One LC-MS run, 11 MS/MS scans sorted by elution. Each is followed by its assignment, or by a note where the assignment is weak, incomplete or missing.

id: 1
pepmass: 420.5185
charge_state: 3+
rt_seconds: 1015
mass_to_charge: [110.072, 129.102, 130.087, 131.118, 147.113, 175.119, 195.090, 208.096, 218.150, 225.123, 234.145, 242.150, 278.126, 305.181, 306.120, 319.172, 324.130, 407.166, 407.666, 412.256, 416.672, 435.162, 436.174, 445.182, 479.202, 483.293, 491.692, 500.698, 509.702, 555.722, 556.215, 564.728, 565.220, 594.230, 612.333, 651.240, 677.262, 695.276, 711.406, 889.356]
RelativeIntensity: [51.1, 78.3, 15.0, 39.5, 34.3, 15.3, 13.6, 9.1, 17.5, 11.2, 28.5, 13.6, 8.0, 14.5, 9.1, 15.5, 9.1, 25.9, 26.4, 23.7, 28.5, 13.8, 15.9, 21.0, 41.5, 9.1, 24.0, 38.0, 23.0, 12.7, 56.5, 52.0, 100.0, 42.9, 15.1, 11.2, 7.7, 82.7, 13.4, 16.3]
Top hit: LQEGHTDC[Carbamidomethyl]SGR - confident, 99%
Marked peaks: imm(H) (110.072); y1 (175.119); b2-NH3 (225.123); b2 (242.150); int(EGH-H2O) (306.120); y3 (319.172); int(EGH) (324.130); y7-H2O++ (407.666); y7++ (416.672); y8-H2O++ (436.174); y8++ (445.182); y4 (479.202); y9-H2O++ (500.698); y9++ (509.702); y10-H2O++ (564.728); y10-NH3++ (565.220); y5 (594.230); y6-H2O (677.262); y6 (695.276); y8 (889.356)

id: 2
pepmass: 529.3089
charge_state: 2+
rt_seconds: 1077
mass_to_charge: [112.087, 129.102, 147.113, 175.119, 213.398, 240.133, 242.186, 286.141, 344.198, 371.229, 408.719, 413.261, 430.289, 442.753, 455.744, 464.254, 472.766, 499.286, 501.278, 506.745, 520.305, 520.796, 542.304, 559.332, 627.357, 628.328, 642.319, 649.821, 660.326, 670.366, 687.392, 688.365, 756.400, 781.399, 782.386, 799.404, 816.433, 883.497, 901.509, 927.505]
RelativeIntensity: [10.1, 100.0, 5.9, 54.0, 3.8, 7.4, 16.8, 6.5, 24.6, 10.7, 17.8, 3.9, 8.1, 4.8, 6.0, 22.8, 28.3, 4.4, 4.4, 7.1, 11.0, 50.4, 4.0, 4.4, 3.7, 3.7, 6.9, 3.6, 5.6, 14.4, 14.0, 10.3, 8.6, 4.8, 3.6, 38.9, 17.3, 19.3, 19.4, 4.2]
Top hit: LKEQEVRR - confident, 99%
Marked peaks: imm(R-NH3) (112.087); y1 (175.119); b2 (242.186); y5++ (344.198); b3 (371.229); y6++ (408.719); y3-NH3 (413.261); y3 (430.289); y7-NH3++ (464.254); y7++ (472.766); b4 (499.286); p-H2O++ (520.305); p-NH3++ (520.796); y4-NH3 (542.304); y4 (559.332); b5 (628.328); y5-NH3 (670.366); y5 (687.392); y6-NH3 (799.404); y6 (816.433); b7 (883.497); y7-NH3 (927.505)

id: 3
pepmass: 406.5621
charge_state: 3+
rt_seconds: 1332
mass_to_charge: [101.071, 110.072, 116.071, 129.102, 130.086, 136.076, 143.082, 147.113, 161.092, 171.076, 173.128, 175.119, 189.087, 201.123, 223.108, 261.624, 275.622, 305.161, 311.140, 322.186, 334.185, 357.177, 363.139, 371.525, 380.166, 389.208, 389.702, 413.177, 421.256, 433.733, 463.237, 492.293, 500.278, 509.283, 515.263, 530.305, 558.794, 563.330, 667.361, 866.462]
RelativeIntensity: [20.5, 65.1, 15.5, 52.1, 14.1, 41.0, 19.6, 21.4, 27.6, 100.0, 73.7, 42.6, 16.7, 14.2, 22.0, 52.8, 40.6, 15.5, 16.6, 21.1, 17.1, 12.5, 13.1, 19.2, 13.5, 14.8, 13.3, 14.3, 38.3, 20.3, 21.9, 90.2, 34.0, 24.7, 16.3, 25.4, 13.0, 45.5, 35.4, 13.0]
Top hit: TVEQEVKKEK - tentative, 60% / something unlisted - tentative, 40%
Marked peaks: imm(Q) (101.071); y1-H2O (129.102); y1-NH3 (130.086); y1 (147.113); a2 (173.128); b2 (201.123); y8-H2O++ (500.278); y8++ (509.283)

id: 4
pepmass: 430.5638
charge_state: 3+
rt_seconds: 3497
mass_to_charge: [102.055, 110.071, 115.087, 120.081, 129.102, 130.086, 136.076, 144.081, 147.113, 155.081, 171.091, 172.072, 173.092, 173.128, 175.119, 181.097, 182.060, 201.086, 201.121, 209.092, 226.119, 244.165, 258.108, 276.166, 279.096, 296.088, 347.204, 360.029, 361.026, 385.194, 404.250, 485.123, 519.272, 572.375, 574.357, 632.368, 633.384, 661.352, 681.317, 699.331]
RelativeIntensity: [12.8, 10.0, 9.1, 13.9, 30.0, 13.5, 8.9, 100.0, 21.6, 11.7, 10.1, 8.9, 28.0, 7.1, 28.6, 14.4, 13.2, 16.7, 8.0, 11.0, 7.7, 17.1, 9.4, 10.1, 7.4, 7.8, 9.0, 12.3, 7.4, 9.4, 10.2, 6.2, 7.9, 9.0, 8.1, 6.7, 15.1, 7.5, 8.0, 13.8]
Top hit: AEAADLM[Oxidation]SLKPK - fairly confident, 90%
Marked peaks: imm(E) (102.055); y1-H2O (129.102); y1-NH3 (130.086); y1 (147.113); a2 (173.092); b2 (201.086); y2 (244.165); y5 (572.375)

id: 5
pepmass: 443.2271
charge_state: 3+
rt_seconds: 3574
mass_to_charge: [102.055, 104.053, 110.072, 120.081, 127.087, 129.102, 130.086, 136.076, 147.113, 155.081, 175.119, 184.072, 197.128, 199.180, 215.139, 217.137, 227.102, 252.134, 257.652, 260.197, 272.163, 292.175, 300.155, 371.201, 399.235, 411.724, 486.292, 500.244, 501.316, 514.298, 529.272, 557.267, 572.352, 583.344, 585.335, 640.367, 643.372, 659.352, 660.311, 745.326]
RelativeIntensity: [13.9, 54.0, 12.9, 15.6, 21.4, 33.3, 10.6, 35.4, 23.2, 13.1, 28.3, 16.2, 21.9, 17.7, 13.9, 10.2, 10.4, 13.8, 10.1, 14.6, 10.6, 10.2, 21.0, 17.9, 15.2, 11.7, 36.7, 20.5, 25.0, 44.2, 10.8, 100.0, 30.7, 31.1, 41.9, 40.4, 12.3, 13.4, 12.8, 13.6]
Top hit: RDVEGMGPPEIK - confident, 99%
Marked peaks: imm(E) (102.055); imm(M) (104.053); int(GP-CO) (127.087); y1-H2O (129.102); y1-NH3 (130.086); y1 (147.113); int(GP) (155.081); int(PE) (227.102); int(GPP) (252.134); y2 (260.197); y5++ (292.175); b3 (371.201); y4 (486.292); b4 (500.244); a5 (529.272); b5 (557.267); y5 (583.344); y6 (640.367); b7 (745.326)

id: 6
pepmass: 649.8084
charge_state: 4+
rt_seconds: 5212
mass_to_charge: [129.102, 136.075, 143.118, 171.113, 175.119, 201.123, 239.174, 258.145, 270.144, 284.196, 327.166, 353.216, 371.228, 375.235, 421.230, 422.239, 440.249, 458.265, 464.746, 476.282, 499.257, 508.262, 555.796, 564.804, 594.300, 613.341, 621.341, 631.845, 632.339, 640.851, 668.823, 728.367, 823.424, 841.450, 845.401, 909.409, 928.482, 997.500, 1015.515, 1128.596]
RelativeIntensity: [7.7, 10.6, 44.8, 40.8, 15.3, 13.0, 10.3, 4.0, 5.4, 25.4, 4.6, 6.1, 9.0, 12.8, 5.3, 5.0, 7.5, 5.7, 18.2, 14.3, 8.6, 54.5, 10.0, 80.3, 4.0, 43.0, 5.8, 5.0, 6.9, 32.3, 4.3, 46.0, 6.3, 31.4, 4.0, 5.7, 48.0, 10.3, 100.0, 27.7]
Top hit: HQIQSYTC[Carbamidomethyl]EIDALKGTNDSLM[Oxidation]R - tentative, 60% / something unlisted - tentative, 40%
Marked peaks: imm(Y) (136.075); y1 (175.119); b5 (594.300); y12++ (668.823); y8 (909.409)
Probable co-eluting peptide: GLLSSLDHTSIR (2+), giving b2 (171.113); b3 (284.196); b4 (371.228); y3 (375.235); y4 (476.282); y5 (613.341); y6 (728.367); y7 (841.450); y8 (928.482); y9 (1015.515); y10 (1128.596)

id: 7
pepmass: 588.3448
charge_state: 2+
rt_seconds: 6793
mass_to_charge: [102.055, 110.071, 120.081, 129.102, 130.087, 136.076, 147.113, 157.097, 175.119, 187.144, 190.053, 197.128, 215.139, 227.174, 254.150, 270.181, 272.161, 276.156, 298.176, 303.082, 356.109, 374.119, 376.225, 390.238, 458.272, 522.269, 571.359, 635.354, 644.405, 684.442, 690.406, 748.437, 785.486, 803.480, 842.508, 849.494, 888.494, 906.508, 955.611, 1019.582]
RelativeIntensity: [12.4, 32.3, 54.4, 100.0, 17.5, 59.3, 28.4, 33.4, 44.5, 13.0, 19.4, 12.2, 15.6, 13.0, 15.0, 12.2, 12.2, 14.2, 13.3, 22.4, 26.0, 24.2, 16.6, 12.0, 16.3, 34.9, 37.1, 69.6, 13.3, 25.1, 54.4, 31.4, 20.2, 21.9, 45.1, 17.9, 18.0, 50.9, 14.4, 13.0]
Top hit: GVLGTILTM[Oxidation]VR - confident, 99%
Marked peaks: a2 (129.102); b2 (157.097); y1 (175.119); int(LGT-H2O) (254.150); b3 (270.181); int(LGT) (272.161); y4-CH4SO (458.272); y4 (522.269); y5-CH4SO (571.359); y5 (635.354); y6-CH4SO (684.442); y6 (748.437); y7-CH4SO (785.486); y8-CH4SO (842.508); y7 (849.494); y8-H2O (888.494); y8 (906.508); y9 (1019.582)

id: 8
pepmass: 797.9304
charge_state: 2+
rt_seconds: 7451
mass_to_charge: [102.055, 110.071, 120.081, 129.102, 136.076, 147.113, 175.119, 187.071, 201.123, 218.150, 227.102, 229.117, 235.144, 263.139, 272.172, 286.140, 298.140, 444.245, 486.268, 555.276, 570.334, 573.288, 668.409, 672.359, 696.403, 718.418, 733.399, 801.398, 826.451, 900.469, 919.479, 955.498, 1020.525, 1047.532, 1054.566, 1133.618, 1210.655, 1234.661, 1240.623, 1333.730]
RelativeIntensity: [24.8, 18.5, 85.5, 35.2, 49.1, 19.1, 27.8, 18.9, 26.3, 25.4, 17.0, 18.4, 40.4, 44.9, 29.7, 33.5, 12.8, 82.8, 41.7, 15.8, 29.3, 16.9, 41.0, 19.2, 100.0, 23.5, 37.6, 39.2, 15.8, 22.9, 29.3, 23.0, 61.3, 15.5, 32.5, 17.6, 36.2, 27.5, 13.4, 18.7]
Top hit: GDLVGVVETLTHQAR - fairly confident, 90%
Marked peaks: imm(E) (102.055); imm(H) (110.071); y1 (175.119); b3 (286.140); y7 (826.451); y8 (955.498); y9 (1054.566); y11 (1210.655)

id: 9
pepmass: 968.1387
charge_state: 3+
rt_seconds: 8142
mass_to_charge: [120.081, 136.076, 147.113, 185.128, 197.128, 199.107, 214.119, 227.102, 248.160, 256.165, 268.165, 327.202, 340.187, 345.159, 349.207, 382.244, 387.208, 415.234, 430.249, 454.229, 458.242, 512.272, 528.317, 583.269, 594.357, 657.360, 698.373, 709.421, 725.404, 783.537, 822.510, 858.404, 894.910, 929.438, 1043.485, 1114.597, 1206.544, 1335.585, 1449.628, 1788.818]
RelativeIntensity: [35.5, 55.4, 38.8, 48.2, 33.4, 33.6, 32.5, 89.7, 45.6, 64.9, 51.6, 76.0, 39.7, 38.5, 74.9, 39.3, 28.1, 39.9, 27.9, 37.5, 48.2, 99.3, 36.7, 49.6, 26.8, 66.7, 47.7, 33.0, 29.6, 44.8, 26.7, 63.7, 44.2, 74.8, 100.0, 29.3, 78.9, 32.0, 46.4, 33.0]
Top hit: LAAAMPVAFLEPELNEYNAC[Carbamidomethyl]SVYTTK - confident, 99%
Marked peaks: imm(F) (120.081); imm(Y) (136.076); y1 (147.113); b2 (185.128); int(PV) (197.128); int(EP-CO) (199.107); int(AAA) (214.119); int(EP) (227.102); y2 (248.160); b3 (256.165); int(PVA) (268.165); b4 (327.202); int(LEP) (340.187); int(AAAM) (345.159); y3 (349.207); int(PVAF) (415.234); a5 (430.249); int(PELN) (454.229); b5 (458.242); y4 (512.272); int(PVAFL) (528.317); int(PELNE) (583.269); int(PVAFLE) (657.360); y6 (698.373); b8 (725.404); y7 (858.404); y15++ (894.910); y8 (929.438); y9 (1043.485); b11 (1114.597); y10 (1206.544); y11 (1335.585); y12 (1449.628); y15 (1788.818)

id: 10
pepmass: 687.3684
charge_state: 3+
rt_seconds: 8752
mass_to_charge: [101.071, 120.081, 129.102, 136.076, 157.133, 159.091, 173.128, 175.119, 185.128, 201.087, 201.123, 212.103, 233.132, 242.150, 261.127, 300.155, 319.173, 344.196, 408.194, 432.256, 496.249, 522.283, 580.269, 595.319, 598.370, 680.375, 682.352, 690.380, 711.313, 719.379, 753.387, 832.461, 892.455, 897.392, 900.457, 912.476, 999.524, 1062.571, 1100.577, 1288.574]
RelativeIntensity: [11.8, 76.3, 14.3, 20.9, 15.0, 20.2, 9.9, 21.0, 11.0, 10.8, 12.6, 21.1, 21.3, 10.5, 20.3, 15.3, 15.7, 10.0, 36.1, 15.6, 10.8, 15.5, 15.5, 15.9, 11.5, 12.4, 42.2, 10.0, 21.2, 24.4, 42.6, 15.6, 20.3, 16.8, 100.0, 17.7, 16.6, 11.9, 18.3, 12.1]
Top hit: M[Oxidation]LFPTLLQTVFASYLGSR - confident, 99%
Marked peaks: imm(Q) (101.071); imm(F) (120.081); imm(Y) (136.076); int(TV-CO) (173.128); y1 (175.119); int(TV) (201.123); a2 (233.132); int(LQ) (242.150); b2 (261.127); y3 (319.173); b3-CH4SO (344.196); b3 (408.194); y4 (432.256); y5 (595.319); y6 (682.352); b6 (719.379); y7 (753.387); b7 (832.461); y8 (900.457); y9 (999.524); y10 (1100.577)

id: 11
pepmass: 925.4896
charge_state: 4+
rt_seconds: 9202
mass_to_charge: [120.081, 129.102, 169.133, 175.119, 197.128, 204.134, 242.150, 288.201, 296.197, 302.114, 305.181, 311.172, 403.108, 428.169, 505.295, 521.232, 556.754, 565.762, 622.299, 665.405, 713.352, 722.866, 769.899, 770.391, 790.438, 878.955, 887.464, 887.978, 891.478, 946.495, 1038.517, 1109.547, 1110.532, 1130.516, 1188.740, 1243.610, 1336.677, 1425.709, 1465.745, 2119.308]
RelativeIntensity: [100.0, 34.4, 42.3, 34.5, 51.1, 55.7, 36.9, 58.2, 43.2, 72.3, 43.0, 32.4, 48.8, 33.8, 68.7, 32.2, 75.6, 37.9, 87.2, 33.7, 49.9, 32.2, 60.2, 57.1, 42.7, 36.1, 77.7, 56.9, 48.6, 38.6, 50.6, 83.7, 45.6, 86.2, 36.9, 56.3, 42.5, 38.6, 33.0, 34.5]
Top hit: DGPSAGC[Carbamidomethyl]TIVTALLSLALGQPVLQNLAM[Oxidation]TGEVSLTGK - fairly confident, 90%
Marked peaks: y1-H2O (129.102); y2 (204.134); int(ALG) (242.150); y3 (305.181); b5 (428.169); y5 (505.295); y8 (790.438); y17-NH3++ (878.955); y17++ (887.464); y9 (891.478); y10 (1038.517); y11 (1109.547); b12 (1130.516); b13 (1243.610); y13 (1336.677); b15-H2O (1425.709)

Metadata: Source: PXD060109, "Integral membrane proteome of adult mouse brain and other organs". Sample source (organism): Mus musculus. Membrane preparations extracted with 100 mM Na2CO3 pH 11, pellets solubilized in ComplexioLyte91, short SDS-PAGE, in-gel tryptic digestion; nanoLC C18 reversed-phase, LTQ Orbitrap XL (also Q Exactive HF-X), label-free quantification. Sample conditions: genotype: wild type; material: skeletal muscle; extract: integral membrane fraction (carbonate-extracted); time: adult. Protease used: trypsin.